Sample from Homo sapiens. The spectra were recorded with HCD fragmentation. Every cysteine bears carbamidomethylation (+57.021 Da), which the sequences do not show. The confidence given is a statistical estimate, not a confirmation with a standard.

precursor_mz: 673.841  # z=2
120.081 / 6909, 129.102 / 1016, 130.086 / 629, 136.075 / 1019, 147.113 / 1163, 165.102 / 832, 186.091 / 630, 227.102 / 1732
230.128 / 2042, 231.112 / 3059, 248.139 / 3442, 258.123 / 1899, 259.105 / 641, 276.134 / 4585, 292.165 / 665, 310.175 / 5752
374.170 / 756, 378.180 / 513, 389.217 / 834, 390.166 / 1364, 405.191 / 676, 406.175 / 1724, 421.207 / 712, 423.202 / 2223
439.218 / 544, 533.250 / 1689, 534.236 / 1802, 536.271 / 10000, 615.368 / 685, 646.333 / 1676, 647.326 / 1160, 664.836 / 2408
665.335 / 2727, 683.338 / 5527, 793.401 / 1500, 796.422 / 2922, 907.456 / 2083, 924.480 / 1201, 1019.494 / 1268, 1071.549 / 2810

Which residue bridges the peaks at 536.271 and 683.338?
The observed gap, 147.067, agrees with the residue mass of phenylalanine (F), 147.068.

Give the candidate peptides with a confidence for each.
{"QFFQIFPEYK": 0.99}

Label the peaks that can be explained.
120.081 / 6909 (immonium F), 129.102 / 1016 (y1-H2O+), 130.086 / 629 (y1-NH3+), 136.075 / 1019 (immonium Y), 147.113 / 1163 (y1+), 165.102 / 832 (?), 186.091 / 630 (?), 227.102 / 1732 (internal PE)
230.128 / 2042 (?), 231.112 / 3059 (?), 248.139 / 3442 (a2+), 258.123 / 1899 (b2-H2O+), 259.105 / 641 (b2-NH3+), 276.134 / 4585 (b2+), 292.165 / 665 (y2-H2O+), 310.175 / 5752 (y2+)
374.170 / 756 (internal FPE), 378.180 / 513 (?), 389.217 / 834 (internal FQI), 390.166 / 1364 (internal PEY), 405.191 / 676 (b3-H2O+), 406.175 / 1724 (b3-NH3+), 421.207 / 712 (y3-H2O+), 423.202 / 2223 (b3+)
439.218 / 544 (y3+), 533.250 / 1689 (b4-H2O+), 534.236 / 1802 (b4-NH3+), 536.271 / 10000 (y4+), 615.368 / 685 (?), 646.333 / 1676 (b5-H2O+), 647.326 / 1160 (?), 664.836 / 2408 (prec-H2O++)
665.335 / 2727 (prec-H2O++ M+1), 683.338 / 5527 (y5+), 793.401 / 1500 (b6-H2O+), 796.422 / 2922 (y6+), 907.456 / 2083 (y7-NH3+), 924.480 / 1201 (y7+), 1019.494 / 1268 (b8-H2O+), 1071.549 / 2810 (y8+)